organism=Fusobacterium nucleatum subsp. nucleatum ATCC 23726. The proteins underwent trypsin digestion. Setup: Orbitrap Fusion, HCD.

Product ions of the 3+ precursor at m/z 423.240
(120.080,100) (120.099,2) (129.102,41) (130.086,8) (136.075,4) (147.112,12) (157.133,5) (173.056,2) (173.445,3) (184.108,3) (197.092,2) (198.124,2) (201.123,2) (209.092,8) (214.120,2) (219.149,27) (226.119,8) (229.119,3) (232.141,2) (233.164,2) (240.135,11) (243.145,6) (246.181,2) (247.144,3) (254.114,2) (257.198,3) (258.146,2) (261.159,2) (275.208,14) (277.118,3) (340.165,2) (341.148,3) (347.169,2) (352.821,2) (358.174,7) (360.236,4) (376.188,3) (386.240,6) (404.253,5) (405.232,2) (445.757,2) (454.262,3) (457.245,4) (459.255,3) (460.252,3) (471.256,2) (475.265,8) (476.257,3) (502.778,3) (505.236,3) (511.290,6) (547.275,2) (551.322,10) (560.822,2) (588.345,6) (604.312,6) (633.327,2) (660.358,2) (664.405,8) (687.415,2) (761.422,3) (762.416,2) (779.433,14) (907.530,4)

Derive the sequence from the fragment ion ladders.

The precursor, m/z 423.240 with charge state 3+, has neutral mass 1266.698 Da.

Here is the y series, read from the C-terminus and starting from water plus a proton (19.018):
y1 147.112: +128.094 = K
y2 275.208: +128.096 = K
y3 404.253: +129.045 = E
y4 551.322: +147.069 = F
y5 664.405: +113.083 = L/I
y6 779.433: +115.028 = D
y7 907.530: +128.097 = K
From the last y ion to the whole peptide (MH+): 360.18 = an unread stretch

b series, read from the N-terminus, starting from a proton (1.007):
b2 247.144: +246.137 = a gap consistent with F + V
b(n) 604.312: +357.168 = an unread stretch

Between the cleavages of b 247.144 and y 907.530, by the precursor mass: 114.04 = N

What the steps support is [246.137 Da]NKDLFEKK; they leave the rest open. Any L could be I.

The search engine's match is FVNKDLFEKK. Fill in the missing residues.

The gap of 246.137 is FV, calculated 246.137.
Its calculated mass is 1266.697 Da, and the precursor gives 1266.698.

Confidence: 99%
Annotation: immonium F (120.080), y1-H2O (129.102), y1-NH3 (130.086), y1 (147.112), internal DL-CO (201.123), internal VN (214.120), a2 (219.149), internal DL (229.119), internal LF-CO (233.164), internal EK-H2O (240.135), internal NK (243.145), b2 (247.144), y2-H2O (257.198), internal EK (258.146), internal LF (261.159), y2 (275.208), internal FE (277.118), internal NKD (358.174), internal DLF (376.188), y3-H2O (386.240), y3 (404.253), y7-NH3(2+) (445.757), y7(2+) (454.262), internal VNKD (457.245), internal NKDL (471.256), y8-NH3(2+) (502.778), y8(2+) (511.290), y4 (551.322), y9(2+) (560.822), b5 (604.312), y5 (664.405), y6-H2O (761.422), y6-NH3 (762.416), y6 (779.433), y7 (907.530)